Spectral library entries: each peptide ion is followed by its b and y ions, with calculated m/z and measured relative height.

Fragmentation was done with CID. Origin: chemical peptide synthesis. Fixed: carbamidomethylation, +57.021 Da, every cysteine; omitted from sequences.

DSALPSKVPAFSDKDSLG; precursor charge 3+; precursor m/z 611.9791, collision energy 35
189.123, 2 "y2"
203.066, 6 "b2"
260.142, 1 "y5++"
274.103, 134 "b3"
276.155, 2 "y3"
350.187, 1 "b7++"
361.172, 5 "y7++"
387.187, 237 "b4"
391.182, 3 "y4"
399.721, 6 "b8++"
434.706, 42 "y8++"
448.248, 20 "b9++"
470.225, 26 "y9++"
483.766, 50 "b10++"
484.240, 17 "b5"
518.751, 184 "y10++"
519.277, 184 "y5"
557.301, 101 "b11++"
568.285, 9 "y11++"
600.817, 45 "b12++"
632.333, 5 "y12++"
634.304, 34 "y6"
658.330, 10 "b13++"
675.849, 10 "y13++"
699.367, 8 "b7"
721.336, 78 "y7"
722.378, 33 "b14++"
724.375, 999 "y14++"
779.891, 8 "b15++"
780.917, 69 "y15++"
798.436, 82 "b8"
816.436, 63 "y16++"
823.407, 302 "b16++"
859.952, 1 "y17++"
868.405, 31 "y8"
879.949, 82 "b17++"
895.488, 1 "b9"
939.442, 16 "y9"
966.525, 35 "b10"
1036.495, 12 "y10"
1113.594, 3 "b11"
1135.563, 1 "y11"
1200.626, 1 "b12"

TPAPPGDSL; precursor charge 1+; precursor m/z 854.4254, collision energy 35
270.145, 13 "b3"
334.161, 1 "y3"
367.198, 92 "b4"
391.182, 1 "y4"
464.250, 2 "b5"
488.235, 82 "y5"
521.272, 8 "b6"
585.288, 999 "y6"
636.299, 120 "b7"
656.325, 185 "y7"
723.331, 32 "b8"
753.378, 14 "y8"

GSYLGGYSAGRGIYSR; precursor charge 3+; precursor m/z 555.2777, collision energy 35
175.119, 1 "y1"
213.111, 1 "y3++"
262.151, 5 "y2"
308.124, 73 "b3"
376.214, 22 "y6++"
404.725, 30 "y7++"
421.208, 143 "b4"
425.214, 36 "y3"
440.243, 30 "y8++"
478.230, 41 "b5"
483.759, 31 "y9++"
535.251, 52 "b6"
535.257, 52 "b11++"
538.298, 6 "y4"
563.767, 4 "b12++"
565.291, 41 "y10++"
593.802, 217 "y11++"
595.320, 27 "y5"
620.309, 49 "b13++"
622.313, 999 "y12++"
678.855, 240 "y13++"
698.314, 9 "b7"
745.357, 3 "b15++"
751.421, 1 "y6"
760.386, 86 "y14++"
785.346, 7 "b8"
808.442, 1 "y7"
856.384, 5 "b9"
913.405, 2 "b10"
966.512, 1 "y9"
1069.506, 1 "b11"
1126.528, 1 "b12"
1239.612, 1 "b13"

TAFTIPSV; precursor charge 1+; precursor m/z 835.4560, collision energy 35
302.171, 97 "y3"
320.160, 22 "b3"
415.255, 27 "y4"
421.208, 48 "b4"
516.303, 999 "y5"
534.292, 659 "b5"
631.345, 29 "b6"
663.371, 26 "y6"
718.377, 148 "b7"
734.408, 2 "y7"

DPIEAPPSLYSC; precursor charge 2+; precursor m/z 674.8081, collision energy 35
213.087, 8 "b2"
266.081, 167 "y2"
326.171, 49 "b3"
429.144, 202 "y3"
455.214, 170 "b4"
526.251, 803 "b5"
542.228, 112 "y4"
623.304, 64 "b6"
629.260, 100 "y5"
720.356, 41 "b7"
726.313, 46 "y6"
807.388, 91 "b8"
823.365, 999 "y7"
894.403, 230 "y8"
920.472, 327 "b9"
1023.445, 35 "y9"
1083.536, 395 "b10"
1136.529, 9 "y10"
1170.568, 199 "b11"
1233.582, 3 "y11"